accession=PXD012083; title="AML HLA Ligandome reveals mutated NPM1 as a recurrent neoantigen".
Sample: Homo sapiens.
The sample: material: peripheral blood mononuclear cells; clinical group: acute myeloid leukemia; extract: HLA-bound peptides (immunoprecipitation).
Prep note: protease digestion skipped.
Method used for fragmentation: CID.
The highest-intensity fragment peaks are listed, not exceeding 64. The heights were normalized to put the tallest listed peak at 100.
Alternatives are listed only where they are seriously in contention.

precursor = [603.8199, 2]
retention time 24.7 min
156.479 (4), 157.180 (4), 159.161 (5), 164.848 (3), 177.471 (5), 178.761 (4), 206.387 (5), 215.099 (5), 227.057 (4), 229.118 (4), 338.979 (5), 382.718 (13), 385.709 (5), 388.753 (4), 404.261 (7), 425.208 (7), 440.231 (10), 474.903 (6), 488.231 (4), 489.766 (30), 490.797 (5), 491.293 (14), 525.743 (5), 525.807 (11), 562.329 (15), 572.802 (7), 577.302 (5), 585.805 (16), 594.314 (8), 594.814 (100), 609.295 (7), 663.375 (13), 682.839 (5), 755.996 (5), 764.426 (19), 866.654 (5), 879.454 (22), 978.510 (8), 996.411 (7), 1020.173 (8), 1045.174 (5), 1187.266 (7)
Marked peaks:
229.118  b2
382.718  y7²⁺
404.261  y3
425.208  b4-H2O
440.231  y8²⁺
489.766  y9²⁺
491.293  y4
562.329  y5
594.814  p-H2O²⁺
663.375  y6
764.426  y7
879.454  y8
978.510  y9
Call: EVVDTTASTKR [near certain]
Molecular formula: C49H87N15O20; Monoisotopic mass: 1205.6252 Da; Precursor error: +0.1 ppm; Explained intensity: 61%; Cleavages seen: 7 of 10; Observed mass: 1205.625 Da